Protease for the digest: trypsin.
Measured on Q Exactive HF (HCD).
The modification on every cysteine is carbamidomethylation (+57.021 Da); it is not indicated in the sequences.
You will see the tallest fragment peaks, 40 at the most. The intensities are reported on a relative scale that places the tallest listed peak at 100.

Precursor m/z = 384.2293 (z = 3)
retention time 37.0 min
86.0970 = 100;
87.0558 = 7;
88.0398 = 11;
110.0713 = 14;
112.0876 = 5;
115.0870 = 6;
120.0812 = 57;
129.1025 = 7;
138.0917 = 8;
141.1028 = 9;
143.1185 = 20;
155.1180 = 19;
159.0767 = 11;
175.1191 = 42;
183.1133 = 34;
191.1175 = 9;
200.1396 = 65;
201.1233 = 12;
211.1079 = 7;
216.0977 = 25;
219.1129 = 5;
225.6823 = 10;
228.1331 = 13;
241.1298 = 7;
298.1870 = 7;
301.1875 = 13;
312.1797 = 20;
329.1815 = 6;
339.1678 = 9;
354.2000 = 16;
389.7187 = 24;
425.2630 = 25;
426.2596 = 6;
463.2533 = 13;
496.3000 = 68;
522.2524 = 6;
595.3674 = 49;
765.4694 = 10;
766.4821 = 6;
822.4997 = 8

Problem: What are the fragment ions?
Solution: [(86.0970, "imm L/I"), (87.0558, "a1"), (110.0713, "imm H"), (112.0876, "imm R-NH3"), (159.0767, "internal TG"), (175.1191, "y1"), (200.1396, "a2"), (211.1079, "b2-NH3"), (216.0977, "internal TGG"), (228.1331, "b2"), (298.1870, "y5++"), (301.1875, "a3"), (312.1797, "y2"), (329.1815, "b3"), (425.2630, "y3"), (496.3000, "y4"), (595.3674, "y5"), (765.4694, "y7"), (822.4997, "y8")]

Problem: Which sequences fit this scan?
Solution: {"NLTGGIVALHR": "very strong"}

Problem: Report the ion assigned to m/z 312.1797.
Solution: The ion at m/z 312.1797 is y2, corresponding to the last 2 residues (HR), charge 1+.